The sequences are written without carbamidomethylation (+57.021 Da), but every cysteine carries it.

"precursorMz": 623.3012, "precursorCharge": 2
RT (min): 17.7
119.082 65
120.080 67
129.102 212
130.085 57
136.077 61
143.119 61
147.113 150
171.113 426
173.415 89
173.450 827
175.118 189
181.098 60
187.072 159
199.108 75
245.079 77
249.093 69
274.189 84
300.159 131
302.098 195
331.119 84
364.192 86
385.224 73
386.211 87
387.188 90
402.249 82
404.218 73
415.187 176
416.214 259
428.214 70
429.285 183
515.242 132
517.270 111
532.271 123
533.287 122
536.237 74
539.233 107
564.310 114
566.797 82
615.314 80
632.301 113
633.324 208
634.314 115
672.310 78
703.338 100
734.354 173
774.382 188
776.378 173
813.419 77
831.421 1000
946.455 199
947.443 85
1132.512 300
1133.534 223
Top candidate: IGEDPTTQQEK (99%)
Mods: none
Molecular formula: C51H84N14O22
Calculated monoisotopic mass: 1244.5885 Da
Precursor mass error: -0.5 ppm
Matched intensity: 55%
Cleavages seen: 9 of 10
Measured neutral mass: 1244.588 Da
Matched peaks: 129.10 [y1-H2O], 130.09 [y1-NH3], 143.12 [a2], 147.11 [y1], 171.11 [b2], 181.10 [PT-H2O internal], 187.07 [GE internal], 199.11 [PT internal], 245.08 [ED internal], 300.16 [b3], 302.10 [GED internal], 387.19 [y3-NH3], 404.22 [y3], 415.19 [b4], 416.21 [y7++], 428.21 [PTTQ internal], 515.24 [y4-NH3], 532.27 [y4], 615.31 [y5-H2O], 633.32 [y5], 734.35 [y6], 813.42 [y7-H2O], 831.42 [y7], 946.46 [y8], 1132.51 [y10]

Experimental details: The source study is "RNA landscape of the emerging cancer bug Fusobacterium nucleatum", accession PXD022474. Material from Fusobacterium nucleatum subsp. nucleatum ATCC 23726 was analysed. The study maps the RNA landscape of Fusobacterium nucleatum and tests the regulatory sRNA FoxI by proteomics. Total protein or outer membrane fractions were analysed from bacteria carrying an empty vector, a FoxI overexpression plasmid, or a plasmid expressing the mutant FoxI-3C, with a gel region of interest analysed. The enzyme used for digestion was trypsin. The instrument in this experiment was Orbitrap Fusion; ions were fragmented by HCD.